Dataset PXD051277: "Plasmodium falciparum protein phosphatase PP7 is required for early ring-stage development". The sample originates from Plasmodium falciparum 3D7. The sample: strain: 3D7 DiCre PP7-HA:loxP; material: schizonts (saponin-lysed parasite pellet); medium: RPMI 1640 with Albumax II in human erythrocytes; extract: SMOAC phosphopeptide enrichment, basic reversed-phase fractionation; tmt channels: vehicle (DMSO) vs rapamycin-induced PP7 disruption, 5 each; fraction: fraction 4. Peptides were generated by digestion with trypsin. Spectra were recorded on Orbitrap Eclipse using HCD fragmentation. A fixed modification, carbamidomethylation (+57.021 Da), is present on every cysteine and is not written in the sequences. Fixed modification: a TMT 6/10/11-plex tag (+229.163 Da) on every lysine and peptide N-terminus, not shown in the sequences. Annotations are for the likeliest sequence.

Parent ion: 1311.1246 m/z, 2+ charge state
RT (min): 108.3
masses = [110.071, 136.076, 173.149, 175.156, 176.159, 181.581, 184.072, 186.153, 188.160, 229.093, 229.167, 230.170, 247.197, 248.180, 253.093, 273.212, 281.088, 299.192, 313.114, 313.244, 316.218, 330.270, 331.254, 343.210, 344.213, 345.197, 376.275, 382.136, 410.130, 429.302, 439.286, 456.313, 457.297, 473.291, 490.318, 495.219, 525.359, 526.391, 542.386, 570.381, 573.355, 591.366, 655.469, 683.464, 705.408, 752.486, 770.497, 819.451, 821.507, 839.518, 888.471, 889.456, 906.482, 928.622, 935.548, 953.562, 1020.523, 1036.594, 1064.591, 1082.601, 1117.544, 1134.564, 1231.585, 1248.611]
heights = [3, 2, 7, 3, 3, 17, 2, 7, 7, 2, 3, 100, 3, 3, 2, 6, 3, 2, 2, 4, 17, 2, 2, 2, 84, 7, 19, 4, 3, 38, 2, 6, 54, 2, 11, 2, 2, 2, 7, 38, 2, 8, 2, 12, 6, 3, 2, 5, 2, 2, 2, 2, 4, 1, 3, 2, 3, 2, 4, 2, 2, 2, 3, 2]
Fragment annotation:
  230.170 whole tag
  344.213 b1
  457.297 b2
  570.381 b3
  429.302 a2
  376.275 y1
  316.218 a1
  683.464 b4
  490.318 y2
  591.366 y3
  542.386 a3
  705.408 y4
  819.451 y5
  906.482 y6
  1020.523 y7
  752.486 b5-H3PO4
  1231.585 y9-NH3
  281.088 internal LS(+79.97)
  1248.611 y9
  473.291 y2-NH3
  229.093 internal NN
  1134.564 y8
  655.469 a4
  253.093 internal LS(+79.97)-CO
  889.456 y6-NH3
  573.355 y3-H2O
  439.286 b2-H2O
  888.471 y6-H2O
  1117.544 y8-NH3
First choice: NILLS(+79.97)S(+79.97)NEINNNSNNTNK
Confidence: 98%
Modifications: phosphorylation on S5 and phosphorylation on S6 | Chemical formula: C96[13C]8H177N29[15N]2O43P2 | Theoretical neutral mass: 2620.2301 Da | Precursor mass error: +1.7 ppm | Explained intensity: 77% | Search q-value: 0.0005 | Protein match: Niemann-Pick type C1-related protein (NCR1, Q8I266) | Position in protein: 992-1009 | Species: Plasmodium falciparum | Stretches of unproven order: S5-I9